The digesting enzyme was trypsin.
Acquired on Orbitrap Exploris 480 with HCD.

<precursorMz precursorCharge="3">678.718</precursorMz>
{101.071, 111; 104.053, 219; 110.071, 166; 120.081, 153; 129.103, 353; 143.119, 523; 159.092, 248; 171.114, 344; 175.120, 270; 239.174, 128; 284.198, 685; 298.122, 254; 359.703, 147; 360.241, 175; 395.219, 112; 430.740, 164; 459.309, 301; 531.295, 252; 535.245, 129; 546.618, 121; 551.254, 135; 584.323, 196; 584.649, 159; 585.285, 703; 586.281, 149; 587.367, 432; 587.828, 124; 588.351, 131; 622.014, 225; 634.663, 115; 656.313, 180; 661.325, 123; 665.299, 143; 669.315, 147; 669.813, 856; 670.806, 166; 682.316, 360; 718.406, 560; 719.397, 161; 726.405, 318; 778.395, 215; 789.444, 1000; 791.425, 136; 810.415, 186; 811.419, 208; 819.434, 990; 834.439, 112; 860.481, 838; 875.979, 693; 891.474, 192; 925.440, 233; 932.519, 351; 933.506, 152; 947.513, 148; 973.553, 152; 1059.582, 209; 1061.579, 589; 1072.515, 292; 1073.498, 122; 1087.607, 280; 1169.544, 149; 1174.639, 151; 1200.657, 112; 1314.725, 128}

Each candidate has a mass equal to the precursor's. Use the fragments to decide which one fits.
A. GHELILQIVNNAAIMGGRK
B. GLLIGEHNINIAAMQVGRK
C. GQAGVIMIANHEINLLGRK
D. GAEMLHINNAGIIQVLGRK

Select B (GLLIGEHNINIAAMQVGRK). Looking at matched b and y ions, we get 1 for A, 24 for B, 1 for C and 1 for D.

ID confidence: almost certain
Ions assigned:
- y3, 360.241
- y4, 459.309
- y5, 587.367
- y6, 718.406
- y6^2, 359.703
- y7, 789.444
- y7^2, 395.219
- y8, 860.481
- y8^2, 430.740
- y9, 973.553
- y10, 1087.607
- y12, 1314.725
- y13^2, 726.405
- y15^2, 819.434
- y16^2, 875.979
- y16^3, 584.323
- y17^2, 932.519
- y17^3, 622.014
- b2, 171.114
- b3, 284.198
- b8, 834.439
- b9, 947.513
- b10, 1061.579
- b10^2, 531.295
- b11, 1174.639
- b11^2, 587.828
- y1-H2O, 129.103
- y15-H2O^2, 810.415
- a2, 143.119
- Q immonium, 101.071
- M immonium, 104.053
- H immonium, 110.071